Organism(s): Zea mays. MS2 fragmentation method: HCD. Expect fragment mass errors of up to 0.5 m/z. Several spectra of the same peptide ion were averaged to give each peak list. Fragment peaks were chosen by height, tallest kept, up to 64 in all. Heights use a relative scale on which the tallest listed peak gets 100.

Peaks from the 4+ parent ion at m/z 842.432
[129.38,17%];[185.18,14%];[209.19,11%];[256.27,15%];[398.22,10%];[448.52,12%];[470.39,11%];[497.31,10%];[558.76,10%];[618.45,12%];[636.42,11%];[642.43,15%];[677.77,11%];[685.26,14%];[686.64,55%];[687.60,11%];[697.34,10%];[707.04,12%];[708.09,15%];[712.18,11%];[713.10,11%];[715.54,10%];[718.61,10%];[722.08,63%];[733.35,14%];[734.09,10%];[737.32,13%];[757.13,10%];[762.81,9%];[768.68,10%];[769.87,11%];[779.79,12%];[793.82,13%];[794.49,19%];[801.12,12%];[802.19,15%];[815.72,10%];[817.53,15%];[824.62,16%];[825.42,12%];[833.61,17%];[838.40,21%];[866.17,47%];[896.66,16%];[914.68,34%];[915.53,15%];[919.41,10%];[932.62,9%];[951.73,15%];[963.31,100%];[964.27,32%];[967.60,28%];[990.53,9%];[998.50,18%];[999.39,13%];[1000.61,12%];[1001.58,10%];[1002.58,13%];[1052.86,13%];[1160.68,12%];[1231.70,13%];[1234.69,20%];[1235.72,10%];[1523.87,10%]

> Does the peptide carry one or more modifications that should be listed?
Negative.

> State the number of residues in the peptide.
35 residues long.

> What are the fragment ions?
y7 = 718.61; y8 = 817.53; y9 = 932.62; y11 = 1160.68; y12 = 1231.70; y17^2+ = 866.17; y18^2+ = 914.68; y19^2+ = 963.31; y20^2+ = 998.50; y24^3+ = 801.12; y25^3+ = 824.62; y29^3+ = 919.41; b4 = 470.39; b10 = 896.66; b11 = 967.60; b14 = 1234.69; b15^2+ = 686.64; b16^2+ = 722.08; b21^2+ = 951.73; b25^3+ = 779.79; b2-NH3 = 209.19; precursor-H2O^4+ = 838.40; b14 isotope = 1235.72

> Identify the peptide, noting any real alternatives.
  KPEDAAAAAAAPAVHAPPPPAPHAEVDVSSPDGKK: almost certain

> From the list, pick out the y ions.
y7, y8, y9, y11, y12, y17, y18, y19, y20, y24, y25 and y29.

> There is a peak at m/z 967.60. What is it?
mz=967.60; ion=b11; description=the first 11 residues (KPEDAAAAAAA), charge 1+

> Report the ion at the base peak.
At m/z 963.31: y19^2+, corresponding to the last 19 residues (PPPPAPHAEVDVSSPDGKK), charge 2+.

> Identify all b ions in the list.
b4, b10, b11, b14, b15, b16, b21 and b25.